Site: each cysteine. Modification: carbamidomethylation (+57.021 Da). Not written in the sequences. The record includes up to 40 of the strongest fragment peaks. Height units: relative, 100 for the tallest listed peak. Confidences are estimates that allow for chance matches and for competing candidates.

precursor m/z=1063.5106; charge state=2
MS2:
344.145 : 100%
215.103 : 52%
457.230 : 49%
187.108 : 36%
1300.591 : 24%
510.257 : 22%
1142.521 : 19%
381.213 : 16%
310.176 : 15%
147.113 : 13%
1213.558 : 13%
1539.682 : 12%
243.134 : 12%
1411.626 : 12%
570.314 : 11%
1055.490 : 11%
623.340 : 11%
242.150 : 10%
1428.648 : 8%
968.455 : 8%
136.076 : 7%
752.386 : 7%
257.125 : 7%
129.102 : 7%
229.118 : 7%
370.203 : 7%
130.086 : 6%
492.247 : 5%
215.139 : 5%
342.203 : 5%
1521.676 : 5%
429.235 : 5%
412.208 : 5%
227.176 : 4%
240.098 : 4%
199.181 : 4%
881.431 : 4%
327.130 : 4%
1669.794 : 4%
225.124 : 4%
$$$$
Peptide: DVELLQQSASSSEEIEAYK (very high)
Modified residues: none | Formula: C90H144N22O37 | Error: +0.2 ppm | Intensity explained: 97% | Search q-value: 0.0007 | Species: Spodoptera frugiperda
Marked peaks: 147.113 y1, 310.176 y2, 381.213 y3, 510.257 y4, 623.340 y5, 752.386 y6, 881.431 y7, 968.455 y8, 1055.490 y9, 1142.521 y10, 1213.558 y11, 1300.591 y12, 1428.648 y13, 1669.794 y15, 215.103 b2, 344.145 b3, 457.230 b4, 570.314 b5, 129.102 y1-H2O, 130.086 y1-NH3, 492.247 y4-H2O, 1411.626 y13-NH3, 1539.682 y14-NH3, 187.108 a2, 429.235 a4, 199.181 int. LL-CO, 215.139 int. EL-CO, 225.124 int. EL-H2O, 227.176 int. LL, 229.118 int. VE, 242.150 int. LQ, 243.134 int. EL, 257.125 int. QQ, 342.203 int. VEL, 370.203 int. LQQ, 136.076 Imm-Y

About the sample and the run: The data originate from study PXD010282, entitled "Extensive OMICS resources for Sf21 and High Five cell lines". Organisms in this study: Spodoptera frugiperda and Trichoplusia ni. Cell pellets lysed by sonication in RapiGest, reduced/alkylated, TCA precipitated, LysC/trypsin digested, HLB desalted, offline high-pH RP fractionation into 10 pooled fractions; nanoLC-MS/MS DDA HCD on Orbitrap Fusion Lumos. Recorded for this sample: strain: Sf21; material: cells; extract: tryptic peptides, high pH reversed-phase prefractionated; method: MaxQuant Andromeda peak list, HCD FTMS. Digested with trypsin. Multiply charged fragments may be listed at their singly charged m/z, since the data were charge-deconvoluted.